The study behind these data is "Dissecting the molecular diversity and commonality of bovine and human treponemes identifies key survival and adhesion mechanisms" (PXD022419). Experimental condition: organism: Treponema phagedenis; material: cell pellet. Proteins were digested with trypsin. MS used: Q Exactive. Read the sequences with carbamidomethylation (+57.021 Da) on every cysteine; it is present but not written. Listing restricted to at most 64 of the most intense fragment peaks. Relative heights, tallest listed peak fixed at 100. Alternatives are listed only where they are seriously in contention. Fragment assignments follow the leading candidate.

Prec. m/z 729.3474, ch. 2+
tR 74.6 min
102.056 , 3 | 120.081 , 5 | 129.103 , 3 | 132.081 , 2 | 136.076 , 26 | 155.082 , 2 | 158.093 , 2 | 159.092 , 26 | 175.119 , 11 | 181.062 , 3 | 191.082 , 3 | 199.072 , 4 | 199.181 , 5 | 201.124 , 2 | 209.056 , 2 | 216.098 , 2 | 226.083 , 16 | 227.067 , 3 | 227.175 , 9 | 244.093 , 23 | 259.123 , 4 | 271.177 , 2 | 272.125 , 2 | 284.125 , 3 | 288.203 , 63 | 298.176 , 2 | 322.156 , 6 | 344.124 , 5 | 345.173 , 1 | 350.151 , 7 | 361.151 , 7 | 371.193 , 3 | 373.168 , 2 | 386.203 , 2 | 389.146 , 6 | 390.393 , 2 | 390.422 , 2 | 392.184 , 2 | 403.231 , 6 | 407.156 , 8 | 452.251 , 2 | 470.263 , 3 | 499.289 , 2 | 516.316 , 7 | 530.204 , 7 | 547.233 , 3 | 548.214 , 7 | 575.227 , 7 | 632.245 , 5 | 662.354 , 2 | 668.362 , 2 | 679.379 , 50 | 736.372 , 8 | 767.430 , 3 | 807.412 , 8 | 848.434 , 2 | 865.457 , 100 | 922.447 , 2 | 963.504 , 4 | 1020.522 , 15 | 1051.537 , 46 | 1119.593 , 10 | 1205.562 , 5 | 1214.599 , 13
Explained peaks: 175.119 y1 +R, 288.203 y2 +L, 403.231 y3 +D, 516.316 y4 +L, 679.379 y5 +Y, 865.457 y6 +W, 1051.537 y7 +W, 1214.599 y8 +Y, 244.093 b2 +EN, 407.156 b3 +Y, 158.093 y1-17, 271.177 y2-17, 386.203 y3-17, 499.289 y4-17, 662.354 y5-17, 848.434 y6-17, 226.083 b2-18, 227.067 b2-17, 389.146 b3-18, 575.227 b4-18, 102.056 a1, 216.098 a2, 322.156 int YW-28, 345.173 int WW-28, 350.151 int YW, 373.168 int WW, 392.184 int YLD, 136.076 imm Y, 159.092 imm W
Shortlist:
#1 ENYWWYLDLR | 0.99
Formula: C71H92N16O18
Calculated monoisotopic mass: 1456.6776 Da
Probable second peptide in the scan: QEIVPSLLTPGEWTSWNTK, charge 3, m/z 729.38; its peaks: 371.193 b3, 470.263 b4, 767.430 b7, 922.447 y7, 1205.562 y10